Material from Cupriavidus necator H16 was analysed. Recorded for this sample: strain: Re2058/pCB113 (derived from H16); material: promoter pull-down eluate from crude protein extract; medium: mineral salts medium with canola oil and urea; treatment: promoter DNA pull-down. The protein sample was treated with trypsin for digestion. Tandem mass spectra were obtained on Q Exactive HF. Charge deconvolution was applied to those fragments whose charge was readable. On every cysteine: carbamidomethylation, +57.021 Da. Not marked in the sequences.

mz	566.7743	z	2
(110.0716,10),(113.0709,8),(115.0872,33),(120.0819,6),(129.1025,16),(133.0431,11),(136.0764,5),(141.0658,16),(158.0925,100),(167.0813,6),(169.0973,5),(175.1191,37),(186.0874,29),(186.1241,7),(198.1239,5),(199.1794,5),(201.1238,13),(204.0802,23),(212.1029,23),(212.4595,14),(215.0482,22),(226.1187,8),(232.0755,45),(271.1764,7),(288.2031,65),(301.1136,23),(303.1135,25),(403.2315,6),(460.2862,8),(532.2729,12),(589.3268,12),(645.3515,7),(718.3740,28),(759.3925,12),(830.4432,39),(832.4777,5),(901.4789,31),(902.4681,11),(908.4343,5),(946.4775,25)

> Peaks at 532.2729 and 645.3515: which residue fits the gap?
The spacing of 113.0786 matches leucine or isoleucine (L/I), whose residue mass is 113.0841.

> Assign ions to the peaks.
C(cam) immonium	133.0431
y1-NH3	158.0925
y1	175.1191
int AN	186.0874
a2	204.0802
b2	232.0755
y2-NH3	271.1764
y2	288.2031
b3	303.1135
y3	403.2315
y4	532.2729
y5	645.3515
y6	759.3925
y7	830.4432
y8	901.4789

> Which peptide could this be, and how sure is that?
1. ACAANIEDLR: near certain

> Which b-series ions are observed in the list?
b2 and b3.

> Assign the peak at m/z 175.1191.
m/z 175.1191 represents y1, namely the last residue (R), charge 1+.

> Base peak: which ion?
m/z: 158.0925 | Ion: y1-NH3 | Description: the last residue (R), charge 1+ after loss of ammonia